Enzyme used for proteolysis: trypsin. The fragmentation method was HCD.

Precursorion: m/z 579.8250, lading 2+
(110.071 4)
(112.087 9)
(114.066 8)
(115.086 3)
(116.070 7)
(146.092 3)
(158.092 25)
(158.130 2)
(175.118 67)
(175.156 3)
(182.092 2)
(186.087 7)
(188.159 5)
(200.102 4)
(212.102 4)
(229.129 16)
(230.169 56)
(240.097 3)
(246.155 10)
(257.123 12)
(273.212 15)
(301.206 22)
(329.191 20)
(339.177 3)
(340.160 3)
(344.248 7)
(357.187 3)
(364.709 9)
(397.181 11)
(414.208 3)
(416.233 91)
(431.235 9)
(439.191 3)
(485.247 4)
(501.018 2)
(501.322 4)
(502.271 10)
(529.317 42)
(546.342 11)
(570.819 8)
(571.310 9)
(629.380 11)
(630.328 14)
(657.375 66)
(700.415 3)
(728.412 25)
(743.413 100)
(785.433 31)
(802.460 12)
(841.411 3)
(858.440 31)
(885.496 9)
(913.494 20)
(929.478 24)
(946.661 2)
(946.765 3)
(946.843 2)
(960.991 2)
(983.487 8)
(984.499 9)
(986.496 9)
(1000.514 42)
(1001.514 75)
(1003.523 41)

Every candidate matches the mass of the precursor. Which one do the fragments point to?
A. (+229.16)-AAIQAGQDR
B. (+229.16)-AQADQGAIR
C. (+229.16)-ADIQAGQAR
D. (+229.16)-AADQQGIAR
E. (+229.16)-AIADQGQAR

Option C: (+229.16)-ADIQAGQAR. Ion types: b and y; matched: 3 for A, 3 for B, 14 for C, 5 for D and 8 for E.

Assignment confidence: very high, 99%
Annotation: 175.118 = y1, 246.155 = y2, 431.235 = y4, 502.271 = y5, 630.328 = y6, 743.413 = y7, 858.440 = y8, 301.206 = b1, 416.233 = b2, 529.317 = b3, 657.375 = b4, 728.412 = b5, 785.433 = b6, 913.494 = b7, 158.092 = y1-NH3, 229.129 = y2-NH3, 357.187 = y3-NH3, 414.208 = y4-NH3, 485.247 = y5-NH3, 841.411 = y8-NH3, 273.212 = a1, 501.322 = a3, 629.380 = a4, 700.415 = a5, 885.496 = a7, 570.819 = parent-H2O²⁺, 571.310 = parent-NH3²⁺, 186.087 = internal-GQ, 200.102 = internal-QA, 257.123 = internal-QAG, 112.087 = R-NH3 immonium, 230.169 = tag ion